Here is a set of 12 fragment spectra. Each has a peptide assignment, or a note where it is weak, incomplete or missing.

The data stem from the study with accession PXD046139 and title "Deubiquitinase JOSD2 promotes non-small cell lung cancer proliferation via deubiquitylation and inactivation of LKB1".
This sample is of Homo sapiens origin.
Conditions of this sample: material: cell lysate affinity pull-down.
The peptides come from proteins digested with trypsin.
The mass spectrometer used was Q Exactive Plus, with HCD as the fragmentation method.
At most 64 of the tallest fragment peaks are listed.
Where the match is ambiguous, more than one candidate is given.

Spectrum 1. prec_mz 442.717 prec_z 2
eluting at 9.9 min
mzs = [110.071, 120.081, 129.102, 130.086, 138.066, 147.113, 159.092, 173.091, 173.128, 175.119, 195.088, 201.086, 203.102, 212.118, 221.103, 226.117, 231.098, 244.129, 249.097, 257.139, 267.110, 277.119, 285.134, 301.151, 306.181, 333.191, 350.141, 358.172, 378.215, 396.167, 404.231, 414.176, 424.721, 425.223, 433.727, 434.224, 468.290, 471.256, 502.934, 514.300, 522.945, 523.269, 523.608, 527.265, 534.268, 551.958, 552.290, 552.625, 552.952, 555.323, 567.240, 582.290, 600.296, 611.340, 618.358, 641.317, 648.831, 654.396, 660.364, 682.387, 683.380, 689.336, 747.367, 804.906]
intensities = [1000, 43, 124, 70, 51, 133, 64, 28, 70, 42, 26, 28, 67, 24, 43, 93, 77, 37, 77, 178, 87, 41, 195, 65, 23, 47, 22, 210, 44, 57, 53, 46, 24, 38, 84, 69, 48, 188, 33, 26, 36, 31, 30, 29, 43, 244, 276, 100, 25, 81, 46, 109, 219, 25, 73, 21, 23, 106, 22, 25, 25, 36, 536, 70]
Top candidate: HFELGGD(-18.01)K
P(correct): 0.90
Calculated monoisotopic mass: 883.4188 Da; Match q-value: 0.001
Assignments: 110.071 [H immonium], 120.081 [F immonium], 129.102 [y1-H2O], 130.086 [y1-NH3], 147.113 [y1], 226.117 [y2-H2O], 244.129 [y2], 257.139 [a2], 277.119 [internal FE], 285.134 [b2], 301.151 [y3], 358.172 [y4], 396.167 [b3-H2O], 414.176 [b3], 471.256 [y5], 527.265 [b4], 582.290 [y6-H2O], 600.296 [y6], 747.367 [y7]

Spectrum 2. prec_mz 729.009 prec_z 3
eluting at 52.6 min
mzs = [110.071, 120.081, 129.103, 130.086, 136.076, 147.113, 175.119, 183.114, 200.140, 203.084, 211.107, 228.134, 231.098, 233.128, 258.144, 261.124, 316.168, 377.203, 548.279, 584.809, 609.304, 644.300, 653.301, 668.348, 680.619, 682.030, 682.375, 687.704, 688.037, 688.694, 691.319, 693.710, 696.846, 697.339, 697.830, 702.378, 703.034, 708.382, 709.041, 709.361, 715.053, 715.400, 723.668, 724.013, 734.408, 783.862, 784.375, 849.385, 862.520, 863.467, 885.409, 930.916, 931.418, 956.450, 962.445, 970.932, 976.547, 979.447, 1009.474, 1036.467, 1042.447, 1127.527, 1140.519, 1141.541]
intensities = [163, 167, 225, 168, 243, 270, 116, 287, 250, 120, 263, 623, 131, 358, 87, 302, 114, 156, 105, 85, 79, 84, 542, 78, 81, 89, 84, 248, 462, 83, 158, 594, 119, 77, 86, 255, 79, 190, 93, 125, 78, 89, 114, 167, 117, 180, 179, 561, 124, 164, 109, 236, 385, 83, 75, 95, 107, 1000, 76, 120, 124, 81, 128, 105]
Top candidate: no reliable match

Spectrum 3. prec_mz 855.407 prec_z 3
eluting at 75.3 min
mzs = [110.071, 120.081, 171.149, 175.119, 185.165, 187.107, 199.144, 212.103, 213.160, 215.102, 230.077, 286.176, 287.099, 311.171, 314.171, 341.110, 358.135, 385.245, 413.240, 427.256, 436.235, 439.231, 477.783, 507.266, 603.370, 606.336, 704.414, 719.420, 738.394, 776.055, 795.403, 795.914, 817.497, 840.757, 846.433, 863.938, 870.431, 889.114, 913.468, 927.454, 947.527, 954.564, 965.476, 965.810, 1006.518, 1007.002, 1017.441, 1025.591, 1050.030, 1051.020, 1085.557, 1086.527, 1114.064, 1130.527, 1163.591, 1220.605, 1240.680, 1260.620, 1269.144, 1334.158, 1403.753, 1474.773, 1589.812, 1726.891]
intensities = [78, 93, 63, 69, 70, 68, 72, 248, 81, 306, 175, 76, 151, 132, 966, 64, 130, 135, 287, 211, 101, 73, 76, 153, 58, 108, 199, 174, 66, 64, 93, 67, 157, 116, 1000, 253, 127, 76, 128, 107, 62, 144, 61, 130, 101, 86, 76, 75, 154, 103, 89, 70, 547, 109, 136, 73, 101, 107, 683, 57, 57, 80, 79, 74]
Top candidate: VPNDGC(+57.02)LNFIEENDEVLVAGFGR
P(correct): 0.90
Calculated monoisotopic mass: 2563.2013 Da; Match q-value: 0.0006; Protein: Small ribosomal subunit protein uS12 (RPS23, P62266); Protein positions: 85-107
Assignments: 120.081 [F immonium], 175.119 [y1], 311.171 [b3], 436.235 [y4], 507.266 [y5], 606.336 [y6], 719.420 [y7], 947.527 [y9], 1017.441 [b9], 1130.527 [b10]

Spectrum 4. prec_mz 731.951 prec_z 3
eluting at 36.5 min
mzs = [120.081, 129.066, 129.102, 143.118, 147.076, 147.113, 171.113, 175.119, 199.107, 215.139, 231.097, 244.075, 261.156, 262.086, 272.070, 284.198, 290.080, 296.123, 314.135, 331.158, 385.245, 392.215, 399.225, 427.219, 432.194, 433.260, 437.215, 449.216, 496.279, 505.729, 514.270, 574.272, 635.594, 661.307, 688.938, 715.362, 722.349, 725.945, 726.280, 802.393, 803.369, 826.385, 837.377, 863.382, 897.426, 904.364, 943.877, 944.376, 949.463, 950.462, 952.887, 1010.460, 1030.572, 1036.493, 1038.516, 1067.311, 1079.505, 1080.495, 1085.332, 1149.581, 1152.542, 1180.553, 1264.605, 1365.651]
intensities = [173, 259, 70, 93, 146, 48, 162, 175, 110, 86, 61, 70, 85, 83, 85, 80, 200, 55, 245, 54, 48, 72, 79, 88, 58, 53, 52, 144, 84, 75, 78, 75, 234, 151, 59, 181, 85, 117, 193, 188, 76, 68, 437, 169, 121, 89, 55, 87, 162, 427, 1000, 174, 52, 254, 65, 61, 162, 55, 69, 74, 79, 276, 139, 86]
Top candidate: EC(+57.02)PSDEC(+57.02)GAGVFMASHFDR with a sodium ion in place of a proton (+21.982 Da); the site is not settled
P(correct): 0.90
Protein: Ubiquitin-ribosomal protein eS31 fusion protein (RPS27A, P62979); Protein positions: 120-138
Assignments: 120.081 [F immonium], 175.119 [y1], 262.086 [a2], 272.070 [b2-H2O], 290.080 [b2], 331.158 [y5^2], 432.194 [y7^2], 437.215 [y3], 505.729 [y8^2], 574.272 [y4], 635.594 [y17^3], 661.307 [y5], 688.938 [y18^3], 725.945 [parent-H2O^3], 726.280 [parent-NH3^3], 863.382 [y7], 904.364 [y16^2], 943.877 [y17-H2O^2], 944.376 [y17-NH3^2], 952.887 [y17^2], 1010.460 [y8], 1067.311 [b10-H2O], 1085.332 [b10]

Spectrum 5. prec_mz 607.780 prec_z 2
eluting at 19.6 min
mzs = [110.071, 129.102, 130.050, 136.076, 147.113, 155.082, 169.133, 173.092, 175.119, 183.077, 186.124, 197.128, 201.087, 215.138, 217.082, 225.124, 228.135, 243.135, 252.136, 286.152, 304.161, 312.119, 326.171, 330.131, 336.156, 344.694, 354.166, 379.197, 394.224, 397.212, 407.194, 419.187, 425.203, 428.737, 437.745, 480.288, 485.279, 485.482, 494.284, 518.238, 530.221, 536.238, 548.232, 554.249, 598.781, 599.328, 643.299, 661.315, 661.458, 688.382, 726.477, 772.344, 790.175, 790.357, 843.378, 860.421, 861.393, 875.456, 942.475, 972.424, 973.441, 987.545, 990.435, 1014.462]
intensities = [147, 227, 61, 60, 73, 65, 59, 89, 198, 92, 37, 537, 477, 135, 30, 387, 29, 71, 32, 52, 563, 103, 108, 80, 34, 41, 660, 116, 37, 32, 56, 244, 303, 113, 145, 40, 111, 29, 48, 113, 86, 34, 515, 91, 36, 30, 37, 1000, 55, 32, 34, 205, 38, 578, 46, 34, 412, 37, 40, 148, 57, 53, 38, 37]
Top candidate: ELE(-18.01)AELEDER
P(correct): 0.75
Could also be: E(-18.01)LEAELEDER (prob. 0.10)
Too few site-determining ions to place the modification firmly.
Protein: Myosin-10 (MYH10, P35580); Protein positions: 1600-1609
Assignments for the leading candidate: 155.082 [internal E(-18.01)A-CO], 173.092 [internal AE-CO], 175.119 [y1], 183.077 [internal E(-18.01)A], 201.087 [internal AE], 215.138 [a2], 225.124 [b2-H2O], 243.135 [b2], 286.152 [y2-H2O], 304.161 [y2], 312.119 [internal E(-18.01)AE], 326.171 [a3], 336.156 [b3-H2O], 354.166 [b3], 407.194 [b4-H2O], 419.187 [y3], 425.203 [b4], 530.221 [y4-H2O], 536.238 [b5-H2O], 548.232 [y4], 554.249 [b5], 598.781 [parent-H2O^2], 643.299 [y5-H2O], 661.315 [y5], 772.344 [y6-H2O], 790.357 [y6], 843.378 [y7-H2O], 861.393 [y7], 972.424 [y8]

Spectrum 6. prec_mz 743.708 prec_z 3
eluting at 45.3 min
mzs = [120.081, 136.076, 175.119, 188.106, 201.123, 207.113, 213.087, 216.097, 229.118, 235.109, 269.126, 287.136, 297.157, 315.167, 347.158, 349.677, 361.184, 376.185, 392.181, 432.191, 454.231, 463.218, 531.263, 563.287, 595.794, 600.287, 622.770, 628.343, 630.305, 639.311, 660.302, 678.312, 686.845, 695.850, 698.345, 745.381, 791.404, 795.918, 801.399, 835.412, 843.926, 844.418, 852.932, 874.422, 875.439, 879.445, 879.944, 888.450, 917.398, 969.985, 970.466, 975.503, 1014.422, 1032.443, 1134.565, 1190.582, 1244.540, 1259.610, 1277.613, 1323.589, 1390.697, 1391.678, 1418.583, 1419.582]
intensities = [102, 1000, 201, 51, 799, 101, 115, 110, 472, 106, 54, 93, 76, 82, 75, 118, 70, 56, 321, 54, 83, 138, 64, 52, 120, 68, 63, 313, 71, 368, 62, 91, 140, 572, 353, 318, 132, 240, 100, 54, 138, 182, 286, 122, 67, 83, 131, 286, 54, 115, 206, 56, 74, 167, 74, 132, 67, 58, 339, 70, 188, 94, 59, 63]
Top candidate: not identified

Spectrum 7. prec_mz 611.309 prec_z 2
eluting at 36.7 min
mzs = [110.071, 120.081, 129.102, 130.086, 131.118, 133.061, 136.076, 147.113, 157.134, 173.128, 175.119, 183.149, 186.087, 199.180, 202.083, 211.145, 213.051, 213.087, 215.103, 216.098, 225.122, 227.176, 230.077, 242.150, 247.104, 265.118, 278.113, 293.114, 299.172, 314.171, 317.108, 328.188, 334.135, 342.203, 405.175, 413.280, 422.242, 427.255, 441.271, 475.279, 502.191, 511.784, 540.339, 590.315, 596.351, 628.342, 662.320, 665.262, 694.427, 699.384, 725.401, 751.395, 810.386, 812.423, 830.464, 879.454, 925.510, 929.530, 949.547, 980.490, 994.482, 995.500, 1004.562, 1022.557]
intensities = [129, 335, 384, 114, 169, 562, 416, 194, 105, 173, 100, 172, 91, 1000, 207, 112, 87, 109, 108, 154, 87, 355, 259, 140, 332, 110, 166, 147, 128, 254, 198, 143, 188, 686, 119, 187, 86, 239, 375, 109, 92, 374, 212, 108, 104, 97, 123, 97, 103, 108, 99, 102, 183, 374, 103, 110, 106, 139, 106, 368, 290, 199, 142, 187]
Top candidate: IIDVVYNASNN
P(correct): 0.99
Calculated monoisotopic mass: 1220.6037 Da; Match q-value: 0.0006; Protein: Small ribosomal subunit protein eS8 (RPS8, P62241); Protein positions: 78-88
Assignments: 133.061 [y1], 136.076 [Y immonium], 199.180 [a2], 227.176 [b2], 230.077 [y2-NH3], 247.104 [y2], 314.171 [internal DVV], 317.108 [y3-NH3], 328.188 [internal IDV], 334.135 [y3], 342.203 [b3], 405.175 [y4], 427.255 [internal IDVV], 441.271 [b4], 502.191 [y5-NH3], 540.339 [b5]

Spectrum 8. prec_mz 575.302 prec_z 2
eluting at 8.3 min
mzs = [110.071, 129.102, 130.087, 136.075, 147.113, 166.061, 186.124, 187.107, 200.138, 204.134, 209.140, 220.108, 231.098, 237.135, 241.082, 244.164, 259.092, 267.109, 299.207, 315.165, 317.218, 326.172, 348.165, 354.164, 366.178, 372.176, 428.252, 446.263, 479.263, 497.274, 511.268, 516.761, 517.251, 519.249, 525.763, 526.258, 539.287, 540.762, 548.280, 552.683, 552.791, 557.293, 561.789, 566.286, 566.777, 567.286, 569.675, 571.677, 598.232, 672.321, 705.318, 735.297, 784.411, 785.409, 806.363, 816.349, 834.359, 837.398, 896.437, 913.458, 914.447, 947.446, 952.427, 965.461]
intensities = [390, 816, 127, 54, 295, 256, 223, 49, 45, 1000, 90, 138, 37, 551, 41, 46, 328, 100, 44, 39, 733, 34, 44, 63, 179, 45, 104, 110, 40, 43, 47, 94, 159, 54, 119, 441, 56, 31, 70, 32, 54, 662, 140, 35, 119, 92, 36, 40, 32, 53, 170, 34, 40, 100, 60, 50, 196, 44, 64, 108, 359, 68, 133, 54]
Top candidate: VHELNE(-18.01)EIGK
P(correct): 0.50
Could also be: VHELNEE(-18.01)IGK (prob. 0.35)
Too few site-determining ions to place the modification firmly.
Assignments for the leading candidate: 110.071 [H immonium], 129.102 [y1-H2O], 130.087 [y1-NH3], 147.113 [y1], 186.124 [y2-H2O], 187.107 [y2-NH3], 204.134 [y2], 209.140 [a2], 237.135 [b2], 241.082 [internal E(-18.01)E], 267.109 [internal HE], 299.207 [y3-H2O], 317.218 [y3], 348.165 [b3-H2O], 354.164 [internal E(-18.01)EI], 366.178 [b3], 428.252 [y4-H2O], 446.263 [y4], 479.263 [b4], 516.761 [y9-H2O^2], 517.251 [y9-NH3^2], 525.763 [y9^2], 539.287 [y5-H2O], 557.293 [y5], 566.286 [parent-H2O^2], 784.411 [y7], 816.349 [b7-NH3], 896.437 [y8-NH3], 913.458 [y8]

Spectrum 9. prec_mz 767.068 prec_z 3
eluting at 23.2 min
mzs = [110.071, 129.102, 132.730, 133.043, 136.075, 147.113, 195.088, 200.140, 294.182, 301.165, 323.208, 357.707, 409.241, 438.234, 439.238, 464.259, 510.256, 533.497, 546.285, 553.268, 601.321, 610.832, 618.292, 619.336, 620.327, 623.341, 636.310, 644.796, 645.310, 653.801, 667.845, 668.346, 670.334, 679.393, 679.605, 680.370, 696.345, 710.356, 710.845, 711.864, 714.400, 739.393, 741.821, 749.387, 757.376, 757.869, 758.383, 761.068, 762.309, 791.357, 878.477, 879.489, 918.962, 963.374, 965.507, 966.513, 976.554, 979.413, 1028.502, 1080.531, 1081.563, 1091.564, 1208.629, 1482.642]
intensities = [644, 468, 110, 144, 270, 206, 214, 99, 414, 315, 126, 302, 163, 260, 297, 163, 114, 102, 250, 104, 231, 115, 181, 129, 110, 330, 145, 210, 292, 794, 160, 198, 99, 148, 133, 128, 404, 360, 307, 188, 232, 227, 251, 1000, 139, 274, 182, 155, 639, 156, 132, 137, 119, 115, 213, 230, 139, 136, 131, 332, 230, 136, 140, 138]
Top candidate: HGGVIHIYVDKN(+0.98)SAQGNVYVK
P(correct): 0.98
Calculated monoisotopic mass: 2298.1757 Da; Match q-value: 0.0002; Protein: RNA-binding protein 39 (RBM39, Q14498); Protein positions: 457-477
Assignments: 110.071 [H immonium], 129.102 [y1-H2O], 136.075 [Y immonium], 147.113 [y1], 195.088 [b2], 301.165 [b6^2], 357.707 [b7^2], 409.241 [y3], 439.238 [b8^2], 464.259 [b5], 546.285 [b10^2], 601.321 [b6], 667.845 [b12^2], 668.346 [b12^2 M+1], 711.864 [y13^2], 714.400 [b7], 761.068 [parent-H2O^3], 878.477 [y8], 965.507 [y9], 966.513 [y9 M+1], 1080.531 [y10], 1081.563 [y20^2], 1091.564 [b10], 1208.629 [y11]

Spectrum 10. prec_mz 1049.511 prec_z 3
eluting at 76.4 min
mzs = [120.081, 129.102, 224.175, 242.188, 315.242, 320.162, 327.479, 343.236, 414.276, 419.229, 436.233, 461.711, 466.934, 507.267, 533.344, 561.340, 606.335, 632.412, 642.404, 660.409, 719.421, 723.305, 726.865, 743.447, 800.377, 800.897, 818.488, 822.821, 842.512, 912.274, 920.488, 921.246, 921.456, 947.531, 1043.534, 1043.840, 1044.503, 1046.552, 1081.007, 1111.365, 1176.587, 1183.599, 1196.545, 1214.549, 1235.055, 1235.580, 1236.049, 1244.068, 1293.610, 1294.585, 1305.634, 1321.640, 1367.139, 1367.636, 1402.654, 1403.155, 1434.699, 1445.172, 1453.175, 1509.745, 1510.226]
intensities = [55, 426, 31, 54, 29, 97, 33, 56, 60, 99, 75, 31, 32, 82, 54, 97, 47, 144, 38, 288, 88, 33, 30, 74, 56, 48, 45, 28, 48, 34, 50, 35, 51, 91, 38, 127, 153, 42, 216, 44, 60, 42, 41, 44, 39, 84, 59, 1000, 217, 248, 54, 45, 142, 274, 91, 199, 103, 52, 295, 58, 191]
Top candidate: unidentified

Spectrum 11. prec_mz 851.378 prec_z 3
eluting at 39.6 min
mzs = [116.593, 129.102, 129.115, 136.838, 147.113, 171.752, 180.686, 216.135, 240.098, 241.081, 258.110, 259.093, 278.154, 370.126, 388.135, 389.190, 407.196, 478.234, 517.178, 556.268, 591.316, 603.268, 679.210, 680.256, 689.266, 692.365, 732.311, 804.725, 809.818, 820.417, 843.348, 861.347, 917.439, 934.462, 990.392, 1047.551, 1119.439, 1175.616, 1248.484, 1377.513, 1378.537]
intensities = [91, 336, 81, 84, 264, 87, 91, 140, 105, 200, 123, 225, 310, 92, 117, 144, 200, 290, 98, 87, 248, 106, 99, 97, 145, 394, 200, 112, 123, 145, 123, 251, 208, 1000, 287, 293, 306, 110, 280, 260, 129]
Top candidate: SKEEEEEEEEEQLNQTLAEMK
P(correct): 0.99
Calculated monoisotopic mass: 2551.1119 Da; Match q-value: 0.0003; Protein: pre-rRNA 2'-O-ribose RNA methyltransferase FTSJ3 (FTSJ3, Q8IY81); Protein positions: 356-376
Assignments: 129.102 [y1-H2O], 147.113 [y1], 216.135 [b2], 240.098 [internal EQ-H2O], 241.081 [internal EE-H2O], 258.110 [internal EQ], 259.093 [internal EE], 278.154 [y2], 370.126 [internal EEE-H2O], 388.135 [internal EEE], 389.190 [y3-H2O], 407.196 [y3], 478.234 [y4], 517.178 [internal EEEE], 591.316 [y5], 603.268 [b5], 680.256 [b11-H2O^2], 689.266 [b11^2], 692.365 [y6], 732.311 [b6], 820.417 [y7], 843.348 [b7-H2O], 861.347 [b7], 917.439 [y8-NH3], 934.462 [y8], 990.392 [b8], 1047.551 [y9], 1119.439 [b9], 1175.616 [y10], 1248.484 [b10], 1377.513 [b11]

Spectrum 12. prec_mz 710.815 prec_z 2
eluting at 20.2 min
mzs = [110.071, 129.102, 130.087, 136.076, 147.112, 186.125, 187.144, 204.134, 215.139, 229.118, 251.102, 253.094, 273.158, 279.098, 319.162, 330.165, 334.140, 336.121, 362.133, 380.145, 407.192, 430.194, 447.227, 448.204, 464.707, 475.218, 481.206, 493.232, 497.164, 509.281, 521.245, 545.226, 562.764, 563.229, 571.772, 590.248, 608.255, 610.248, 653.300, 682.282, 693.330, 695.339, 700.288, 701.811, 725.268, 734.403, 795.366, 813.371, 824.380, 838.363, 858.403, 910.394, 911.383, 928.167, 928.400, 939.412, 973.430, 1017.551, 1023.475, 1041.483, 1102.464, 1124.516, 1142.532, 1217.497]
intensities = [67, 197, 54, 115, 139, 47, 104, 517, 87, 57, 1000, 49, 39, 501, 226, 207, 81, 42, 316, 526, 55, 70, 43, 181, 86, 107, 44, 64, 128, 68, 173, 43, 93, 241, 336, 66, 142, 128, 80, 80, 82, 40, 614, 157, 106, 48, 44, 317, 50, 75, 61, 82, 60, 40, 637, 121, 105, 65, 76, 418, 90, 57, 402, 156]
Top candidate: KGAGDGSDE(+57.02)EVDGK
P(correct): 0.10
Could also be: KGAGDGSDEE(+57.02)VDGK (prob. 0.10); KGAGDGSD(+57.02)EEVDGK (prob. 0.05); KGAGD(+57.02)GSDEEVDGK (prob. 0.05)
Too few site-determining ions to place the modification firmly.
Assignments for the leading candidate: 129.102 [y1-H2O], 130.087 [y1-NH3], 147.112 [y1], 186.125 [b2], 204.134 [y2], 319.162 [y3], 545.226 [y10-H2O^2], 701.811 [parent-H2O^2], 1102.464 [b11], 1217.497 [b12]